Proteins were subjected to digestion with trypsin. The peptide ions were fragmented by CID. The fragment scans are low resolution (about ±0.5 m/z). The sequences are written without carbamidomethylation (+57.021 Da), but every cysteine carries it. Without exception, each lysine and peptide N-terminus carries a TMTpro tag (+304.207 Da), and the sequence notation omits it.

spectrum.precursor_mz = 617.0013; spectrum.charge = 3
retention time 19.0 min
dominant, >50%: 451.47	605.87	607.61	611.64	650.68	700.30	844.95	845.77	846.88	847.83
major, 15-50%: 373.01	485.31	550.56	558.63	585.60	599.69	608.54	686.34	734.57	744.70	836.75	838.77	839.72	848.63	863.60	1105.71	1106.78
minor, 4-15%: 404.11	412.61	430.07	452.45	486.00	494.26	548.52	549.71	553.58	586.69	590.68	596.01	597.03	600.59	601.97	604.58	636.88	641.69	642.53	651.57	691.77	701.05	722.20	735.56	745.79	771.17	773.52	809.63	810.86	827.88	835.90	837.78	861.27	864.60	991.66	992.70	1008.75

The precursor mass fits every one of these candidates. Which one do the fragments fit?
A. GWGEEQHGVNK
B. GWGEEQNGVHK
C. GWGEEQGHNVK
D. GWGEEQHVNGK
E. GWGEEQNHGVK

Pick E, GWGEEQNHGVK.

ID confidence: 99%
Ions assigned: 373.01 (y(4)++ or y(7)+++), 430.07 (y(5)++), 451.47 (y(1)), 452.45 (y(1) iso1), 494.26 (y(6)++), 548.52 (b(2)), 550.56 (y(2)), 553.58 (b(7)++), 558.63 (y(7)++), 607.61 (y(3)), 608.54 (y(3) iso1), 641.69 (b(9)-H2O++), 650.68 (b(9)++), 700.30 (b(10)++), 734.57 (b(4)), 735.56 (b(4) iso1), 744.70 (y(4) or y(10)++), 863.60 (b(5)), 864.60 (b(5) iso1), 991.66 (b(6)), 1105.71 (b(7)), 1106.78 (b(7) iso1)